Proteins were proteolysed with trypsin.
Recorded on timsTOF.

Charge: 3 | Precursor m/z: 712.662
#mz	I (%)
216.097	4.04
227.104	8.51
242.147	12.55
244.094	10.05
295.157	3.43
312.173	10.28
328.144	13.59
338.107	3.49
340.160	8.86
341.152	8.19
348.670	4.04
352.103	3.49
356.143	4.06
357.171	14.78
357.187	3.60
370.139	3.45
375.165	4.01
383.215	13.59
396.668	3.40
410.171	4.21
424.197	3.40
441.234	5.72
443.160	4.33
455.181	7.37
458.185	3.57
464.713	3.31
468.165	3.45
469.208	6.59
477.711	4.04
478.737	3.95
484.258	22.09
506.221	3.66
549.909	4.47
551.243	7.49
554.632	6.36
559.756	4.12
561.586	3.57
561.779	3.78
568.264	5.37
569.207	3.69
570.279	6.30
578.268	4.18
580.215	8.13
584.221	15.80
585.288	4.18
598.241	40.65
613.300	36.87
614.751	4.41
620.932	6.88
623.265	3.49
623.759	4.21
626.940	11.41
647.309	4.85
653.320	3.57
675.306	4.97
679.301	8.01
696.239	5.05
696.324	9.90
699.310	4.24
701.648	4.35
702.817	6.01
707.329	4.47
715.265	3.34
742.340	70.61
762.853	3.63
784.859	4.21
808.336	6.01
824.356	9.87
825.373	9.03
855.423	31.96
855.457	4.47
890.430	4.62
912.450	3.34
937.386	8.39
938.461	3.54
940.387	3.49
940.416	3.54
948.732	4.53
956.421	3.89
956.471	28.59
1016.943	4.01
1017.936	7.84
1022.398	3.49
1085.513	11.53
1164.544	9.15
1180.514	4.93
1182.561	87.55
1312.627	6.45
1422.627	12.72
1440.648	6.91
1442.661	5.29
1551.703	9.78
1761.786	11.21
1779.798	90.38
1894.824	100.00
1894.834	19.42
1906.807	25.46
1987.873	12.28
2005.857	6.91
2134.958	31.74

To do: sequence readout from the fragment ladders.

The precursor at m/z 712.662, charge 3+, has a neutral mass of 2134.964 Da.

The y series is read from the C-terminus and starts from water plus a proton (19.018):
y2 312.173: +293.155 = a gap that could be H + R
y3 383.215: +71.042 = A
y4 484.258: +101.043 = T
y5 613.300: +129.042 = E
y6 742.340: +129.040 = E
y7 855.423: +113.083 = L/I
y8 956.471: +101.048 = T
y9 1085.513: +129.042 = E
y10 1182.561: +97.048 = P
y12 1440.648: +258.087 = a mass that would fit E + E
y? 1779.798: +339.150 = an unresolved gap
y? 1894.834: +115.036 = D
Gap between the last y ion and the whole peptide (MH+): 241.14 = a gap that could be L/I + Q

The b ions, taken from the N-terminus, build up from a proton (1.007):
b2 242.147: +241.140 = a gap that could be L/I + Q
b3 357.171: +115.024 = D
b5 568.264: +211.093 = a gap that could be N + P
b6 696.324: +128.060 = Q
b7 825.373: +129.049 = E
b? 1180.514: +355.141 = an unresolved gap

Joining the ladders at b 825.373 and y 1182.561: 129.04 = E

Combined: (241.140 Da)D(211.093 Da)QEEPETLEETA(293.155 Da). These steps give only the mass of each gap. Each L may be isoleucine.

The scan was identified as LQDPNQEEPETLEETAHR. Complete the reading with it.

LQ accounts for the 241.140 gap (calc. 241.143).
PN accounts for the 211.093 gap (calc. 211.096).
HR accounts for the 293.155 gap (calc. 293.160).
Calculated mass 2134.977 Da; observed 2134.964 Da.

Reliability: secure
Peak labels: {"y2": 312.173, "y3": 383.215, "y4": 484.258, "y5": 613.300, "y6": 742.340, "y7": 855.423, "y8": 956.471, "y8²⁺": 478.737, "y9": 1085.513, "y10": 1182.561, "y12": 1440.648, "y13²⁺": 784.859, "y15": 1779.798, "y16": 1894.834, "b2": 242.147, "b3": 357.171, "b5": 568.264, "b6": 696.324, "b7": 825.373, "b10": 1180.514, "y8-H2O": 938.461, "y10-H2O": 1164.544, "y11-H2O²⁺": 647.309, "y12-H2O": 1422.627, "y15-H2O": 1761.786, "y17-NH3": 2005.857, "b5-NH3": 551.243, "b6-NH3": 679.301, "b7-NH3": 808.336, "b8-NH3": 937.386, "internal PET": 328.144, "internal PNQ": 340.160, "internal EEP": 356.143, "internal PETL": 441.234, "internal QDPN": 455.181, "internal PNQEE": 598.241, "internal PETLEE": 699.310}